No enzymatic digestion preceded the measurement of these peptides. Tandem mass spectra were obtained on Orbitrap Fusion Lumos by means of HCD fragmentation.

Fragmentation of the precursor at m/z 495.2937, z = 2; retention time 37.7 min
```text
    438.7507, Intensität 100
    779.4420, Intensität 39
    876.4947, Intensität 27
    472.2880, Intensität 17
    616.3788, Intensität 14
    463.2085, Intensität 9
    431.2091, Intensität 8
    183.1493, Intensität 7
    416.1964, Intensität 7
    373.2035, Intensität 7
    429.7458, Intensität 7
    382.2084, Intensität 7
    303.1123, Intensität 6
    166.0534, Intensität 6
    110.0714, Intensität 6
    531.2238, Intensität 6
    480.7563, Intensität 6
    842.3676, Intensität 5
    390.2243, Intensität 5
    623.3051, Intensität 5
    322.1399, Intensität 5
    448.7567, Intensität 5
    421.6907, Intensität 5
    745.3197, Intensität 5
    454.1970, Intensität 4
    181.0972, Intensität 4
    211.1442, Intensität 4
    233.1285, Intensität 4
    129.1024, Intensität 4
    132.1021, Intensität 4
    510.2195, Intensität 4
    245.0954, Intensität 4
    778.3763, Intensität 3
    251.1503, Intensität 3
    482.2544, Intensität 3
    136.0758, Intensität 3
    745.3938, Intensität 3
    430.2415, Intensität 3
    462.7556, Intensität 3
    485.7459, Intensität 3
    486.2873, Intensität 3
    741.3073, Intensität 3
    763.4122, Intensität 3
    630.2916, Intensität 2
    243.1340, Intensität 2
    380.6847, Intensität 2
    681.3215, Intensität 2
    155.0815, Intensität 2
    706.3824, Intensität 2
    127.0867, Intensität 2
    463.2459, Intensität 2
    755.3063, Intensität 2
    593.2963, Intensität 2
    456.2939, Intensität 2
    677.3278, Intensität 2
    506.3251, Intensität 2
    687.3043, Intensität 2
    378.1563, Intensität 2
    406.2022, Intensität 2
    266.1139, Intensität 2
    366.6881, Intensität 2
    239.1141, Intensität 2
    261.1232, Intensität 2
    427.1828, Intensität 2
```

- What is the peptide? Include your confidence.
    LPYARKEL (prob. 99%)

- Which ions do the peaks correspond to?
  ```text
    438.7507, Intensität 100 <y(7) 2+>
    779.4420, Intensität 39 <y(6)>
    876.4947, Intensität 27 <y(7)>
    472.2880, Intensität 17 <none>
    616.3788, Intensität 14 <y(5)>
    463.2085, Intensität 9 <none>
    431.2091, Intensität 8 <none>
    183.1493, Intensität 7 <a(2)>
    416.1964, Intensität 7 <none>
    373.2035, Intensität 7 <none>
    429.7458, Intensität 7 <b(7) 2+>
    382.2084, Intensität 7 <none>
    303.1123, Intensität 6 <none>
    166.0534, Intensität 6 <none>
    110.0714, Intensität 6 <none>
    531.2238, Intensität 6 <none>
    480.7563, Intensität 6 <none>
    842.3676, Intensität 5 <none>
    390.2243, Intensität 5 <y(6) 2+>
    623.3051, Intensität 5 <none>
    322.1399, Intensität 5 <none>
    448.7567, Intensität 5 <none>
    421.6907, Intensität 5 <none>
    745.3197, Intensität 5 <none>
    454.1970, Intensität 4 <none>
    181.0972, Intensität 4 <none>
    211.1442, Intensität 4 <b(2)>
    233.1285, Intensität 4 <PY-CO internal>
    129.1024, Intensität 4 <none>
    132.1021, Intensität 4 <y(1)>
    510.2195, Intensität 4 <none>
    245.0954, Intensität 4 <none>
    778.3763, Intensität 3 <none>
    251.1503, Intensität 3 <none>
    482.2544, Intensität 3 <none>
    136.0758, Intensität 3 <Y immonium>
    745.3938, Intensität 3 <none>
    430.2415, Intensität 3 <y(7)-NH3 2+>
    462.7556, Intensität 3 <none>
    485.7459, Intensität 3 <none>
    486.2873, Intensität 3 <precursor-H2O 2+>
    741.3073, Intensität 3 <none>
    763.4122, Intensität 3 <none>
    630.2916, Intensität 2 <none>
    243.1340, Intensität 2 <y(2)-H2O>
    380.6847, Intensität 2 <none>
    681.3215, Intensität 2 <none>
    155.0815, Intensität 2 <none>
    706.3824, Intensität 2 <none>
    127.0867, Intensität 2 <none>
    463.2459, Intensität 2 <none>
    755.3063, Intensität 2 <none>
    593.2963, Intensität 2 <none>
    456.2939, Intensität 2 <none>
    677.3278, Intensität 2 <none>
    506.3251, Intensität 2 <none>
    687.3043, Intensität 2 <none>
    378.1563, Intensität 2 <none>
    406.2022, Intensität 2 <none>
    266.1139, Intensität 2 <none>
    366.6881, Intensität 2 <none>
    239.1141, Intensität 2 <none>
    261.1232, Intensität 2 <PY internal>
    427.1828, Intensität 2 <none>
```

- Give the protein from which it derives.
  Serpin B9 (SERPINB9, P50453), residues 219 to 226.

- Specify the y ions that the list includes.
  y1, y5, y6 and y7.

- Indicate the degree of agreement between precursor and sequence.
  The m/z calculates to 495.2926, so the error is +2.3 ppm.